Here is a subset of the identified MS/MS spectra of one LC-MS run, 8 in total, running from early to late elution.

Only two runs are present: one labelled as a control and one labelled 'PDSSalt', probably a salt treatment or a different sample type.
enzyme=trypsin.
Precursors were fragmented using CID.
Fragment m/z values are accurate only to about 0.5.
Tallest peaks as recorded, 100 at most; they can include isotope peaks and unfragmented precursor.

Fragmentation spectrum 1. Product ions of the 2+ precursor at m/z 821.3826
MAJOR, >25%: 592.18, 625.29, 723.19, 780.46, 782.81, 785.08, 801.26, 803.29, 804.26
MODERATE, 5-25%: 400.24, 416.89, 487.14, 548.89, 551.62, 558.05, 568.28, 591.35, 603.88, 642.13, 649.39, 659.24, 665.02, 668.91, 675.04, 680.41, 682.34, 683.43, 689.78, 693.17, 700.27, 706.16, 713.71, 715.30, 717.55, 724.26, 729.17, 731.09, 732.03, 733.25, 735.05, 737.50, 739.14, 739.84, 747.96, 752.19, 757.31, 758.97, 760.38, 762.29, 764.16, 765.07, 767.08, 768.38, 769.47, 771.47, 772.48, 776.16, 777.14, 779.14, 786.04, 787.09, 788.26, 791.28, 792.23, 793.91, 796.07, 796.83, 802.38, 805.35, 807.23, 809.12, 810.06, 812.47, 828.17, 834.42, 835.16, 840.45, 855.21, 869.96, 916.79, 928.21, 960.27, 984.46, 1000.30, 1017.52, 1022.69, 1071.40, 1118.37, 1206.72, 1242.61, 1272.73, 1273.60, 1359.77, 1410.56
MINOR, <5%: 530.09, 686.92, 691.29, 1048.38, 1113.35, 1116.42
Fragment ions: {"400.24": "y4", "568.28": "y6 +PA", "625.29": "y7 +G", "682.34": "y8 +G", "769.47": "y9 +S", "840.45": "y10 +A", "984.46": "y12 +GS", "1071.40": "y13 +S", "1272.73": "y16 +GSG", "1359.77": "y17 +S", "680.41": "y17++", "715.30": "b9", "960.27": "b12 +SAS", "1017.52": "b13 +G", "1242.61": "b16 +GPA", "1410.56": "b18 +PA", "812.47": "precursor-H2O++", "683.43": "y8 13C"}
Peptide call: NPASGSGSGSASGGPAPAGR, probability 99%

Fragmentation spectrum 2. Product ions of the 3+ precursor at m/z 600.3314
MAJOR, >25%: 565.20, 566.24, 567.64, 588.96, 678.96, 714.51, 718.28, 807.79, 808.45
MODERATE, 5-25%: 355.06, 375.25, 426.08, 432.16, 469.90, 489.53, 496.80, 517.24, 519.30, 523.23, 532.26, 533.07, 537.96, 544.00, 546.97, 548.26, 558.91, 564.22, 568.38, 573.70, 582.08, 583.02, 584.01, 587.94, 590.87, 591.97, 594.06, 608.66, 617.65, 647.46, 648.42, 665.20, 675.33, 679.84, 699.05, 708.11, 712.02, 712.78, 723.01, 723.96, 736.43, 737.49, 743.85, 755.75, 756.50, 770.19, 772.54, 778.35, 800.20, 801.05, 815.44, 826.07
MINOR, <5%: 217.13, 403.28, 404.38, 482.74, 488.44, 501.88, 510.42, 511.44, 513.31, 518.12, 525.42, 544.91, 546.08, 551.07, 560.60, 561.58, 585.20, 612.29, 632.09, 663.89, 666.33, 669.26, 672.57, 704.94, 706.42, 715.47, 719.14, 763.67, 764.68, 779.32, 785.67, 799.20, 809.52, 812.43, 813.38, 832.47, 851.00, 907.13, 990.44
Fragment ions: {"403.28": "y3 +EVR", "566.24": "y4 +Y", "665.20": "y5 +V", "736.43": "y6 +A", "723.01": "y13++", "772.54": "y14++ +V", "807.79": "y15++ +A", "612.29": "b6", "496.80": "b10++", "532.26": "b11++ +A", "567.64": "b12++ +A", "617.65": "b13++ +V", "523.23": "b11-H2O++", "558.91": "b12-H2O++", "355.06": "b4 or b7++", "666.33": "y5 13C"}
Peptide call: ALAVTRPDPAAAVYEVR, probability 99%

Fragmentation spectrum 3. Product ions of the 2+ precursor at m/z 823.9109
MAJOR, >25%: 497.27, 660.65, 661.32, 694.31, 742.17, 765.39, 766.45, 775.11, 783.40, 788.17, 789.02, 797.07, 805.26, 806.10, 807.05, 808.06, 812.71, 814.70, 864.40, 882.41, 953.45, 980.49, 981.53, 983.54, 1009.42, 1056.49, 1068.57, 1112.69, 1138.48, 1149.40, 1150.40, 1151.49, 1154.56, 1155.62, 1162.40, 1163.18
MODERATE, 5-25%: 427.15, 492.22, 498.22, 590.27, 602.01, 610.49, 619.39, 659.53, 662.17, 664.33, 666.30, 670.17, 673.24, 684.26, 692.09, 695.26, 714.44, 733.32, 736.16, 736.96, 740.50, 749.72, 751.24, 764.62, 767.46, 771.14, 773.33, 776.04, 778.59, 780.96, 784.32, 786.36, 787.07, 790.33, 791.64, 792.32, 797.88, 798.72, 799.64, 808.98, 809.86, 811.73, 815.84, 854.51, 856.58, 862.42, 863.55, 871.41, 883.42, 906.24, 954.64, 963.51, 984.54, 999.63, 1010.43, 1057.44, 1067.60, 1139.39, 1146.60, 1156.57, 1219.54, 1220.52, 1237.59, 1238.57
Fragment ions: {"694.31": "y6", "765.39": "y7 +A", "864.40": "y8 +V", "963.51": "y9 +V", "684.26": "b5", "783.40": "b6 +V", "882.41": "b7 +V", "953.45": "b8 +A", "666.30": "b5-H2O", "814.70": "precursor-H2O++", "695.26": "y6 13C", "766.45": "y7 13C", "784.32": "b6 13C", "883.42": "b7 13C", "954.64": "b8 13C"}
Peptide call: MFYEIVVAPGYTEK, probability 90%

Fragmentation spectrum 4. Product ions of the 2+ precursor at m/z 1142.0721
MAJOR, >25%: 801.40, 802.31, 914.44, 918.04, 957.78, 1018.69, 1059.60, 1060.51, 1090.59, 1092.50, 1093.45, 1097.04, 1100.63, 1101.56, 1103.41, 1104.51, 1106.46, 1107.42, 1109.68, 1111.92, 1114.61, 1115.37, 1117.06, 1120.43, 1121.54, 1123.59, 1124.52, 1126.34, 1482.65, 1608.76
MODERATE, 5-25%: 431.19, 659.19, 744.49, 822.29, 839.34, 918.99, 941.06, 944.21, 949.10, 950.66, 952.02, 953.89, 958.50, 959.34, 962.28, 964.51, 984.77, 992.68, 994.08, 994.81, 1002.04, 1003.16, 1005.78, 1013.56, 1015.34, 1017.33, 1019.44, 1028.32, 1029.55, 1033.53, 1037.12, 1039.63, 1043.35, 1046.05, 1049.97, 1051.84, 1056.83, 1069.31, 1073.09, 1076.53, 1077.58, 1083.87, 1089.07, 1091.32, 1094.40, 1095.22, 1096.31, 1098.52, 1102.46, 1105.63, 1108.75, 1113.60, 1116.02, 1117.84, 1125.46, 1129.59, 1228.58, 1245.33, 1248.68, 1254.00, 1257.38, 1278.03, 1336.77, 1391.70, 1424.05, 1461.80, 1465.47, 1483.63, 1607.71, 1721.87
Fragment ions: {"431.19": "y3 +QQR", "744.49": "y6 +SLI", "801.40": "y7 +G", "914.44": "y8 +I", "1013.56": "y9 +V", "1114.61": "y10 +T", "1228.58": "y11 +N", "1391.70": "y12 +Y", "1607.71": "y14 +SE", "1482.65": "b13", "659.19": "b6-NH3", "1608.76": "b15-H2O", "802.31": "y7 13C", "1483.63": "b13 13C"}
Peptide call: NYANNVSEYNTVIGSLIQQR, probability 99%

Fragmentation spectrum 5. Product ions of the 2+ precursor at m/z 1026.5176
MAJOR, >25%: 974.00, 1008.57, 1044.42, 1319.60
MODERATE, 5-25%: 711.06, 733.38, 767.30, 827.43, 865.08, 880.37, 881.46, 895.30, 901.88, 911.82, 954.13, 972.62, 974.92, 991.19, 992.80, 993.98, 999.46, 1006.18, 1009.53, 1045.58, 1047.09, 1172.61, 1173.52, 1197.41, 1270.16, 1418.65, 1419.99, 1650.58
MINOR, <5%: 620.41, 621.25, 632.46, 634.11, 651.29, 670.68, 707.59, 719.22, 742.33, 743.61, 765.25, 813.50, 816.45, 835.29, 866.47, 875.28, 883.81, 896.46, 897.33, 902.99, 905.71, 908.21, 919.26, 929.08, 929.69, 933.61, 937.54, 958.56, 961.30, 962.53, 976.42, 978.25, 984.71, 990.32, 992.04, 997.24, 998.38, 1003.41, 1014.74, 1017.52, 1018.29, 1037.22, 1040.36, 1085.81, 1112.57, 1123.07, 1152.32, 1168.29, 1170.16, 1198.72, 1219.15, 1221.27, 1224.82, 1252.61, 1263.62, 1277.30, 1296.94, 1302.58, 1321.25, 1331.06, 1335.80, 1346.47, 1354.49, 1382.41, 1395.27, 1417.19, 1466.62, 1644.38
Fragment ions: {"719.22": "y6", "1044.42": "y9 +PLD", "1172.61": "y10 +Q", "1319.60": "y11 +F", "1418.65": "y12 +V", "634.11": "b5", "733.38": "b6 +V", "880.37": "b7 +F", "1008.57": "b8 +Q", "1302.58": "y11-NH3", "881.46": "b7 13C", "1009.53": "b8 13C", "1045.58": "y9 13C", "1173.52": "y10 13C"}
Peptide call: IDEYIVFQPLDSTEINR, probability 90%

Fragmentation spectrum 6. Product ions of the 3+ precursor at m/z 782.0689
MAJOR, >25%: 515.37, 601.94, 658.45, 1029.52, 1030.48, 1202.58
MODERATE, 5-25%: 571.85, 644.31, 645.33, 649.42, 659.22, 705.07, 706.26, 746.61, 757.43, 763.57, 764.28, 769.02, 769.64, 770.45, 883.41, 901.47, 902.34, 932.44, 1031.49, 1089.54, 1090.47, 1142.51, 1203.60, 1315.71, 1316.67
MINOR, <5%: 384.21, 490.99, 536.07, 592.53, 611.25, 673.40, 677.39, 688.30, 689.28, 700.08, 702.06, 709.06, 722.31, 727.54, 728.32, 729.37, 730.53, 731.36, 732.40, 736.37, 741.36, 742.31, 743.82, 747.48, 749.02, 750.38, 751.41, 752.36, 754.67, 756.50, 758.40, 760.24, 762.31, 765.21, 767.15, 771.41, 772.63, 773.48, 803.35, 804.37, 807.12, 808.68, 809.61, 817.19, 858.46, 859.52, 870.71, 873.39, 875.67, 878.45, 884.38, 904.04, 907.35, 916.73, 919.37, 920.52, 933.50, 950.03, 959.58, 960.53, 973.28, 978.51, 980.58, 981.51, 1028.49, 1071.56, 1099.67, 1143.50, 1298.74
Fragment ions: {"688.30": "y6", "803.35": "y7 +D", "932.44": "y8 +E", "1029.52": "y9 +P", "515.37": "y9++", "1142.51": "y10 +L", "571.85": "y10++", "736.37": "y13++ +SEI", "384.21": "b4", "873.39": "b8", "1089.54": "b10 +SE", "1202.58": "b11 +I", "601.94": "b11++", "1315.71": "b12 +L", "658.45": "b12++", "804.37": "y7 13C", "933.50": "y8 13C", "1030.48": "y9 13C", "1090.47": "b10 13C", "1143.50": "y10 13C", "1203.60": "b11 13C", "1316.67": "b12 13C"}
Peptide call: VNAVNLDFSEILPEDVEAELK, probability 99%

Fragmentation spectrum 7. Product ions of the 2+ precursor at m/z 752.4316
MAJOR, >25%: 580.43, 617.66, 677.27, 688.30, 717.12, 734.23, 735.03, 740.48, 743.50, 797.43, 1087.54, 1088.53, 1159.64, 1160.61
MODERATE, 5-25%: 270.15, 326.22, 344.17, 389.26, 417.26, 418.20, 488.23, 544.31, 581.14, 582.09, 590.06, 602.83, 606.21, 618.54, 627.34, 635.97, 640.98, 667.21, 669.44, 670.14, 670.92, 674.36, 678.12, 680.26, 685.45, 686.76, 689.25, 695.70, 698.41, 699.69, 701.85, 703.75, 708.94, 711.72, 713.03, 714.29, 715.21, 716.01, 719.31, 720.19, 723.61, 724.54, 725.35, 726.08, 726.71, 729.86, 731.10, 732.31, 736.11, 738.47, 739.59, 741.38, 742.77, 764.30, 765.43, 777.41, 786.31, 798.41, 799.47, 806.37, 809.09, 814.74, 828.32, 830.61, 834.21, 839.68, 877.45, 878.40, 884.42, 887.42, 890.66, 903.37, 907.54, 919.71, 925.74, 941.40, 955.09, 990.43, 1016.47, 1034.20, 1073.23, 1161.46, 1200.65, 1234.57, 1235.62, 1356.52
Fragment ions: {"488.23": "y4", "764.30": "y6 +FE", "877.45": "y7 +I", "990.43": "y8 +I", "1087.54": "y9 +P", "544.31": "y9++", "1234.57": "y10 +F", "617.66": "y10++", "674.36": "y11++ +I", "270.15": "b3 +GVI", "627.34": "b6 +FPI", "740.48": "b7 +I", "887.42": "b8 +F", "1016.47": "b9 +E", "1200.65": "b11 +AL", "389.26": "a4", "417.26": "y3 or b4", "743.50": "precursor-H2O++", "741.38": "b7 13C", "765.43": "y6 13C", "1088.53": "y9 13C", "1235.62": "y10 13C"}
Peptide call: GVIFPIIFEALER, probability 99%

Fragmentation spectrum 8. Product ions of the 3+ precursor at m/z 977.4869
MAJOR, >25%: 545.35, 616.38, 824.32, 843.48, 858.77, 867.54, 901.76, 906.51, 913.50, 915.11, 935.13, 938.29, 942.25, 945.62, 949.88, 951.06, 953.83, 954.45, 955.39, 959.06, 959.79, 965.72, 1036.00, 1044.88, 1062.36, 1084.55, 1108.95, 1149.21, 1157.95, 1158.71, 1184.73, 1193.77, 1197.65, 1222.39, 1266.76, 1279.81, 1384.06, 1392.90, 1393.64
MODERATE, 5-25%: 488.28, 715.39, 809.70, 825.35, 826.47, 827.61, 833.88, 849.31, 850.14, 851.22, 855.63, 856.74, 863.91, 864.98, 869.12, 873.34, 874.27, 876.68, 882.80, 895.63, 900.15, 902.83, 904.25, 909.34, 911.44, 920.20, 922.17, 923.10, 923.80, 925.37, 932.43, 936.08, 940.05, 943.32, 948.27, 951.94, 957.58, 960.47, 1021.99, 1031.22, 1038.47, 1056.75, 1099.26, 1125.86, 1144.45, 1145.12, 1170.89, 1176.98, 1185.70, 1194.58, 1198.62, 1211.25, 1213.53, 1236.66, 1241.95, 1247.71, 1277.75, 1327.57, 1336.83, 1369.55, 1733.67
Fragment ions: {"488.28": "y4", "545.35": "y5 +G", "616.38": "y6 +A", "715.39": "y7 +V", "843.48": "y8 +Q", "1084.55": "y10 +LQ", "1197.65": "y11 +L", "1031.22": "y19++", "1247.71": "b10", "1733.67": "b15", "867.54": "b15++", "923.80": "b16++ +L", "1044.88": "b18++ +LQ", "1108.95": "b19++ +Q", "1157.95": "b20++ +V", "1193.77": "b21++ +A", "1222.39": "b22++ +G", "1279.81": "b23++ +D", "1392.90": "b25++ +LL", "826.47": "y8-NH3", "915.11": "b16-H2O++", "1149.21": "b20-H2O++", "1184.73": "b21-H2O++", "1198.62": "y11 13C"}
Peptide call: NDHDIFQTFEGDNTVLLQQVAGDLLK, probability 90%